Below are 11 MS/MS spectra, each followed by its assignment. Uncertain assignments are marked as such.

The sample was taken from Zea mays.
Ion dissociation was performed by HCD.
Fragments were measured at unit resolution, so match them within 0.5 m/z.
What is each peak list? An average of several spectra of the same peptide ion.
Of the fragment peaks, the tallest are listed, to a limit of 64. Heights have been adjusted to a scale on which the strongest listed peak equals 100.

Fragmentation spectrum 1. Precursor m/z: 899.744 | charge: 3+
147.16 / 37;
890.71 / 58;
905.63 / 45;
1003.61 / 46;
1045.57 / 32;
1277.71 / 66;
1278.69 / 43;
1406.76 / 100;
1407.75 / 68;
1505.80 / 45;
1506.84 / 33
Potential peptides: {"NLM(ox)PQAYDELVEN(deam)C(cam)NILESHYK": "very low, 20%", "NLM(ox)PQAYDELVENC(cam)N(deam)ILESHYK": "very low, 15%", "NLM(ox)PQ(deam)AYDELVENC(cam)NILESHYK": "very low, 15%", "N(deam)LM(ox)PQAYDELVENC(cam)NILESHYK": "very low, 10%"}
The peaks do not settle the modification site.
Ions assigned, taking the likeliest candidate: y1 (147.16) | y8 (1003.61) | y10 (1278.69)

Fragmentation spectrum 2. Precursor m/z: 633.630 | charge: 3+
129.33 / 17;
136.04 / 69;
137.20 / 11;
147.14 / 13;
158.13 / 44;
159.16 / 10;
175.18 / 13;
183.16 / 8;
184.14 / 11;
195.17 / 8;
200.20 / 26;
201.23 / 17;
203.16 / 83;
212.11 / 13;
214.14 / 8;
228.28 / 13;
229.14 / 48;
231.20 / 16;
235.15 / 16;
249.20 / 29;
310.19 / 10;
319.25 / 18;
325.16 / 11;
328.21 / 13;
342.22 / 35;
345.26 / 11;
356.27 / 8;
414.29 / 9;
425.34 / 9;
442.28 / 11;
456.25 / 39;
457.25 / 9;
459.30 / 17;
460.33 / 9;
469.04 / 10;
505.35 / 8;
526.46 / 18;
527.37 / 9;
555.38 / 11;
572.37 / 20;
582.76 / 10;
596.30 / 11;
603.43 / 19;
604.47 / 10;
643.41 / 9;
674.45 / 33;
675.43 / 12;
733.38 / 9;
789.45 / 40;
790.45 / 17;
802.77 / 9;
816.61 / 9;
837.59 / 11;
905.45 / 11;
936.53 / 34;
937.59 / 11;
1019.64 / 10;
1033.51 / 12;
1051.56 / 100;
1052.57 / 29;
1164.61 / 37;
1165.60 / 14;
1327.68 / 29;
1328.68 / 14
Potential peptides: {"MVNNIYLN(deam)FDAFHGDK": "very high, 99%"}
Elemental formula: C86H123N21O26S; Calculated mass: 1897.8669 Da; Matched intensity: 62%
Ions assigned: Imm-Y (136.04) | y1 (147.14) | a2 (203.16) | b2 (231.20) | y3 (319.25) | b3-NH3 (328.21) | b3 (345.26) | b4-NH3 (442.28) | y4 (456.25) | y4 iso1 (457.25) | b4 (459.30) | y8++ (469.04) | y9++ (526.46) | b5-NH3 (555.38) | b5 (572.37) | y10++ (582.76) | y5 (603.43) | y5 iso1 (604.47) | y6 (674.45) | y6 iso1 (675.43) | y7 (789.45) | y7 iso1 (790.45) | y8 (936.53) | y8 iso1 (937.59) | y9-H2O (1033.51) | y9 (1051.56) | y9 iso1 (1052.57) | y10 (1164.61) | y10 iso1 (1165.60) | y11 (1327.68) | y11 iso1 (1328.68)

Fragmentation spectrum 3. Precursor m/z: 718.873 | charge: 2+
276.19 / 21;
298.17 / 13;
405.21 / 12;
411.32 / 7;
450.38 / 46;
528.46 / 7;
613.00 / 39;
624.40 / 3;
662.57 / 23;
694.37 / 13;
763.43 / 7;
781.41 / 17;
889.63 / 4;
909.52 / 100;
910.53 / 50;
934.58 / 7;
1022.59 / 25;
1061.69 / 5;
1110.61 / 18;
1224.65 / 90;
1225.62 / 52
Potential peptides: {"LVDSLSEQDFRK": "very high, 99%"}
Elemental formula: C62H101N17O22; Calculated mass: 1435.7307 Da; Matched intensity: 77%; Source protein: IN2-2 protein (IN2-2, P49249)
Ions assigned: y3 (450.38) | b5 (528.46) | y10++ (613.00) | y11++ (662.57) | y7 (909.52) | y7 iso1 (910.53) | y8 (1022.59) | y10 (1224.65) | y10 iso1 (1225.62)

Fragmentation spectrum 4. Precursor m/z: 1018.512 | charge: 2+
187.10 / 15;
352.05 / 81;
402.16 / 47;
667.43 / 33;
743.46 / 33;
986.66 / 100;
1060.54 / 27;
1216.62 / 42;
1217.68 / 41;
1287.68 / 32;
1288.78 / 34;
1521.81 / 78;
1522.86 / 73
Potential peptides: {"M(ox)GFYPHAGVVEESTIAALK": "high, 90%"}
Elemental formula: C92H142N22O28S; Calculated mass: 2035.0085 Da; Matched intensity: 74%
Ions assigned: b2-H2O (187.10) | b3 (352.05) | y4 (402.16) | b12++ (667.43) | y10 (1060.54) | y12 (1216.62) | y12 iso1 (1217.68) | y13 (1287.68) | y15 (1521.81) | y15 iso1 (1522.86)

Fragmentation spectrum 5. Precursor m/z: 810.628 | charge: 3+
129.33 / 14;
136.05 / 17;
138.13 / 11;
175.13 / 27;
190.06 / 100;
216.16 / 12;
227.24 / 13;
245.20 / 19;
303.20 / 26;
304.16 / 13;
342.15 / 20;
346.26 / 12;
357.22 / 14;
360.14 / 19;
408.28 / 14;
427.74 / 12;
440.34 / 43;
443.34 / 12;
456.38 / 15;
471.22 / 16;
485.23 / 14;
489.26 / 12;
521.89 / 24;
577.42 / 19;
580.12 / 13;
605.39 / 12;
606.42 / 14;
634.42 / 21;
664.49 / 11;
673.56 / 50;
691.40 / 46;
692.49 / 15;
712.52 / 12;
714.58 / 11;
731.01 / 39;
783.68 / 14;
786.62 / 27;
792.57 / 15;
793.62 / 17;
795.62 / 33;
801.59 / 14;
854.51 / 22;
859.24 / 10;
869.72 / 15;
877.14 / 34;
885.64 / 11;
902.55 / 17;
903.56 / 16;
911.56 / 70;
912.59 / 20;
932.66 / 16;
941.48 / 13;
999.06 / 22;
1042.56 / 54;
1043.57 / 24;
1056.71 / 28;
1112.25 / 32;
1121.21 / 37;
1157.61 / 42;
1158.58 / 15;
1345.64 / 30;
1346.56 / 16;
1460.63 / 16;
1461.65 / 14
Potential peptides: {"(ac)-M(ox)EDDEYEDGMDMGYGGHHQR": "very high, 99%"}
Elemental formula: C97H136N28O40S3; Calculated mass: 2428.8631 Da; Matched intensity: 70%
Ions assigned: Imm-Y (136.05) | y1 (175.13) | b1 (190.06) | y2 (303.20) | y6++ (346.26) | y7++ (427.74) | y3 (440.34) | y8++ (456.38) | y9++ (521.89) | y4 (577.42) | y5 (634.42) | y12-H2O++ (664.49) | y12++ (673.56) | y6 (691.40) | y6 iso1 (692.49) | y13++ (731.01) | y14++ (795.62) | y7 (854.51) | y15++ (877.14) | y8 (911.56) | y8 iso1 (912.59) | y16++ (941.48) | y17++ (999.06) | y9 (1042.56) | y9 iso1 (1043.57) | y18++ (1056.71) | y19-H2O++ (1112.25) | y19++ (1121.21) | y10 (1157.61) | y10 iso1 (1158.58) | y12 (1345.64) | y12 iso1 (1346.56) | y13 (1460.63) | y13 iso1 (1461.65)

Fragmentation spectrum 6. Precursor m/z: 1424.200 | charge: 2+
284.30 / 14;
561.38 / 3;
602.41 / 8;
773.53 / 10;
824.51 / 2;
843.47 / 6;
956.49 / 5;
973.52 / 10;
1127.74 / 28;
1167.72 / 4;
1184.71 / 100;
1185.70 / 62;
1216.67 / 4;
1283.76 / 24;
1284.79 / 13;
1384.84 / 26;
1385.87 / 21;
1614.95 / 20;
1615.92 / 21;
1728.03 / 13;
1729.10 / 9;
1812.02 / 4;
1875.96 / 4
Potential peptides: {"LESETGENLM(ox)LTETVGPEQIAEVVSR": "high, 90%"}
Elemental formula: C119H199N31O47S; Calculated mass: 2846.3855 Da; Matched intensity: 92%
Ions assigned: y7 (773.53) | b8-NH3 (843.47) | b9-NH3 (956.49) | b9 (973.52) | y10 (1127.74) | y11-NH3 (1167.72) | y11 (1184.71) | y11 iso1 (1185.70) | b11-NH3 (1216.67) | y12 (1283.76) | y12 iso1 (1284.79) | y13 (1384.84) | y13 iso1 (1385.87) | y15 (1614.95) | y15 iso1 (1615.92) | y16 (1728.03) | y16 iso1 (1729.10)

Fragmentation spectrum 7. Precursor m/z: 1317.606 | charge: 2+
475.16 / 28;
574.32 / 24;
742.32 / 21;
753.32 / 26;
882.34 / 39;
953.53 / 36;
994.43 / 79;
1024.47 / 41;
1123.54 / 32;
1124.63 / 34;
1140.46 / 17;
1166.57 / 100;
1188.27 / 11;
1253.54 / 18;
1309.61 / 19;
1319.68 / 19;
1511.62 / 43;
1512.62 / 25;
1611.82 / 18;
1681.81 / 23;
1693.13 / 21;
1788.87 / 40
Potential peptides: {"MIAAGAEHTAAVTEDGDLYGWGWGR": "high, 90%"}
Elemental formula: C116H168N32O37S; Calculated mass: 2633.1969 Da; Matched intensity: 71%
Ions assigned: y4 (475.16) | a8 (753.32) | b9 (882.34) | b10 (953.53) | y8 (994.43) | b11 (1024.47) | b12 (1123.54) | y21++ (1124.63) | y10 (1166.57) | y13 (1511.62) | y13 iso1 (1512.62) | y15 (1681.81)

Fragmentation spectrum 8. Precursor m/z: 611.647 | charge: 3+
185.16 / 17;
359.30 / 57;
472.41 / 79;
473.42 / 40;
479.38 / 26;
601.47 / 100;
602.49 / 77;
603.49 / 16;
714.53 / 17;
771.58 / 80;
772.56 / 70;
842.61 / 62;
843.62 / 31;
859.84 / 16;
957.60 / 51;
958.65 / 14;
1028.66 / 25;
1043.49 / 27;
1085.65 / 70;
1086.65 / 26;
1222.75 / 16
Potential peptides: {"NPAEQAHGAN(deam)AGLEIAIR": "very high, 98%"}
Elemental formula: C77H125N25O27; Calculated mass: 1831.9177 Da; Matched intensity: 73%
Ions assigned: y3 (359.30) | y4 (472.41) | y9++ (479.38) | y5 (601.47) | y6 (714.53) | y7 (771.58) | y8 (842.61) | y8 iso1 (843.62) | y17++ (859.84) | y9 (957.60) | y9 iso1 (958.65) | y10 (1028.66) | y11 (1085.65) | y11 iso1 (1086.65) | y12 (1222.75)

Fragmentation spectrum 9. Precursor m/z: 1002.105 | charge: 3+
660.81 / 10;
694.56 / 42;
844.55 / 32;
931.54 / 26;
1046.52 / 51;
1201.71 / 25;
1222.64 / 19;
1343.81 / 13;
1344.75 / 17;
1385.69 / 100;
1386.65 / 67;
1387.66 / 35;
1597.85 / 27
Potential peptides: {"NPAVM(ox)IHEN(deam)GAAGQPDPSGVNSYDDEFR": "low, 40%", "NPAVM(ox)IHENGAAGQPDPSGVN(deam)SYDDEFR": "very low, 10%", "N(deam)PAVM(ox)IHENGAAGQPDPSGVNSYDDEFR": "very low, 5%"}
The peaks do not settle the modification site.
Ions assigned, taking the likeliest candidate: y6 (844.55) | y7 (931.54) | y10 (1201.71) | b12 (1222.64) | y12 (1385.69) | y12 iso1 (1386.65) | y14 (1597.85)

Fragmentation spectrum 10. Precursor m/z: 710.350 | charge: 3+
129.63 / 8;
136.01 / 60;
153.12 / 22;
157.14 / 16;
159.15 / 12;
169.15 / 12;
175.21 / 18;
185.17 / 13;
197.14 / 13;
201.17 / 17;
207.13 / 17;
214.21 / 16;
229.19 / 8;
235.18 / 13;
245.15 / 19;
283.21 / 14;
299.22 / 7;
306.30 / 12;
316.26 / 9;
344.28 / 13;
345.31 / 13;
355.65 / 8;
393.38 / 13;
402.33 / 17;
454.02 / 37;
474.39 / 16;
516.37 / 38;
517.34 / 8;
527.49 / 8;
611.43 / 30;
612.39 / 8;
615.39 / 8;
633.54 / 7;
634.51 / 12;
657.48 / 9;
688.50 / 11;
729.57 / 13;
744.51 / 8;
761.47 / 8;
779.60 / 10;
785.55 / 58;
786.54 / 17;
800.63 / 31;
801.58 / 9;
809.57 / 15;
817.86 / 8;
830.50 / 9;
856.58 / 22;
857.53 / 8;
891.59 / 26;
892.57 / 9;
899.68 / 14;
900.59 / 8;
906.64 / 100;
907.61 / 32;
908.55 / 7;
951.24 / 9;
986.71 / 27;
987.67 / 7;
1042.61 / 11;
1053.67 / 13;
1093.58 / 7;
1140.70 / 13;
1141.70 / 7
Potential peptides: {"PMPM(ox)VGMGTASFPVVHEAVR": "low, 60%", "PM(ox)PMVGMGTASFPVVHEAVR": "very low, 30%", "PMPMVGM(ox)GTASFPVVHEAVR": "very low, 10%"}
The peaks do not settle the modification site.
Ions assigned, taking the likeliest candidate: y1 (175.21) | a2 (201.17) | b2 (229.19) | y3 (345.31) | y6++ (355.65) | y8++ (454.02) | y4 (474.39) | y9++ (527.49) | y5 (611.43) | y18+++ (634.51) | y15++ (779.60) | y7 (809.57) | y8 (906.64) | y8 iso1 (907.61) | y18++ (951.24) | y9 (1053.67) | y10 (1140.70) | y10 iso1 (1141.70)

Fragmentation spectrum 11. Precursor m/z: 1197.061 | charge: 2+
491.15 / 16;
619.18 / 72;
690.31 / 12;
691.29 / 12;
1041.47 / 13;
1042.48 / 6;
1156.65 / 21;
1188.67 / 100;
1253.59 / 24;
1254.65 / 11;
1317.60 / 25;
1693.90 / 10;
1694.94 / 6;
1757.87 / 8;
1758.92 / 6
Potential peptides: {"QHGAGGQPELTPEEAAEQAAVM(ox)R": "low, 60%"}
Ions assigned: b6-NH3 (491.15) | b7-NH3 (619.18) | b12-NH3 (1156.65) | y12 (1317.60) | y16 (1757.87) | y16 iso1 (1758.92)